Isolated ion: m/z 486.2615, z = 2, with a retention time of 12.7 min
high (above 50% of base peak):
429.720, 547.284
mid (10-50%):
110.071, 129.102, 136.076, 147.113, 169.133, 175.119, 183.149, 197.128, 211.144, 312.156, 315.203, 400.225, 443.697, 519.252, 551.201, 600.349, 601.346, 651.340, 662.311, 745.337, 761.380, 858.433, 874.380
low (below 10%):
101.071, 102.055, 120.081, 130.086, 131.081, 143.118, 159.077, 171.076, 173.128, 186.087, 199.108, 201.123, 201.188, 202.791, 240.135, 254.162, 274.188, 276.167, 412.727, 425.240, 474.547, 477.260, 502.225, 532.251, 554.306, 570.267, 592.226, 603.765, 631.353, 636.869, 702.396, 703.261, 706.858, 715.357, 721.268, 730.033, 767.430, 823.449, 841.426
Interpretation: IPVDPSTSR
How sure: 0.99
Mods: none; Molecular formula: C41H70N12O15; Precursor error: +0.1 ppm; Explained intensity: 41%; Backbone bonds with an ion: 5 of 8; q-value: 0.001; Observed mass: 970.508 Da
Peak assignments:
* 175.12 = y1
* 183.15 = a2
* 211.14 = b2
* 312.16 = internal-PVD
* 425.24 = b4
* 429.72 = y8^2
* 477.26 = p-H2O^2
* 547.28 = y5
* 662.31 = y6
* 761.38 = y7
* 858.43 = y8

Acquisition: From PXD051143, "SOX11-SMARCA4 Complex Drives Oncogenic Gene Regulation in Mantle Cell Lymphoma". The sample was sourced from Homo sapiens. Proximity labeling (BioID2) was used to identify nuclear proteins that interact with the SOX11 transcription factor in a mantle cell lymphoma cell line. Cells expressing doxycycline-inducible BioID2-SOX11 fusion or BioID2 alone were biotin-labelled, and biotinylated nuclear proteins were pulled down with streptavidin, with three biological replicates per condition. Experimental condition: strain: JVM2; material: nuclear protein extract; genotype: BioID2 only (control); treatment: doxycycline 0.1 ug/mL and biotin 50 uM; time: 24 h; extract: streptavidin pull-down of biotinylated proteins. The peptides come from proteins digested with trypsin. Fragmentation by HCD; spectra measured on Orbitrap Fusion Lumos.